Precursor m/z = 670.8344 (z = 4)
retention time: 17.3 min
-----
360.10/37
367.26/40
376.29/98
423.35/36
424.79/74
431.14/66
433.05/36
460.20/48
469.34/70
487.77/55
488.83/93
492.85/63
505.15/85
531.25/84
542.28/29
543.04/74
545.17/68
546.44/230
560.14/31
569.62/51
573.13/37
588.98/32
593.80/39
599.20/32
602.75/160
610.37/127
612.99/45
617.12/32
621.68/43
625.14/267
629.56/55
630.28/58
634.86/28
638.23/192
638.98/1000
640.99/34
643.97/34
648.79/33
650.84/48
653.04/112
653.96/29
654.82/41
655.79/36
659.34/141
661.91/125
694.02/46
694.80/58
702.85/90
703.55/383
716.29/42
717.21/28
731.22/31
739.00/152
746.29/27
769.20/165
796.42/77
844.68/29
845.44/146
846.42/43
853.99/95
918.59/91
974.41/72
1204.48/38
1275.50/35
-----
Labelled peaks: y1 +K[TMT6plex] = 376.29; y2(2+) +K[TMT6plex] = 367.26; y3(2+) +D = 424.79; y4(2+) +Q = 488.83; y5(2+) +D = 546.44; y6(2+) +Q = 610.37; y8(2+) +EG = 703.55; y9(2+) +A = 739.00; y10(2+) +D = 796.42; y11(2+) +D = 853.99; y12(2+) +E = 918.59; b2 +[TMT6plex]-TE = 460.20; b3 +A = 531.25; b4 +Q = 659.34; b5 +G = 716.29; b6 +E = 845.44; b9 +EDD = 1204.48; b9(2+) = 602.75; b10 +A = 1275.50; b10(2+) = 638.23; b11(2+) +E = 702.85; b6 isotope = 846.42
Putative peptide: [TMT6plex]-TEAQGEEDDAEGQDQDK[TMT6plex]K[TMT6plex]
How sure: almost certain, 99%
PTMs: a TMT 6/10/11-plex tag on the N-terminus, a TMT 6/10/11-plex tag on K17 and a TMT 6/10/11-plex tag on K18; Elemental formula: C101[13C]12H181N26[15N]3O45; Calculated monoisotopic mass: 2679.3080 Da; Mass error: +0.2 ppm; Intensity explained: 43%; Cleavages seen: 16 of 17; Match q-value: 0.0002; Neutral mass: 2679.308 Da; Residues whose order the peaks leave open: T1-E2

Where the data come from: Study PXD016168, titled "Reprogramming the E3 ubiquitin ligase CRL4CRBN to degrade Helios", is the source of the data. Species of origin: Homo sapiens. Conditions of this sample: run type: fraction series; strain: Jurkat; material: cells; health: T-cell acute lymphoblastic leukemia cell line; time: 4 hours; tmt channels: vehicle (DMSO) x3, ALV1 1 µM, ALV2 1 µM; fraction: 7. Digestion enzyme: trypsin. Mass spectrometer: Orbitrap Fusion Lumos. Fragmentation method: CID. Low-resolution MS/MS; allow 0.5 m/z on fragment masses.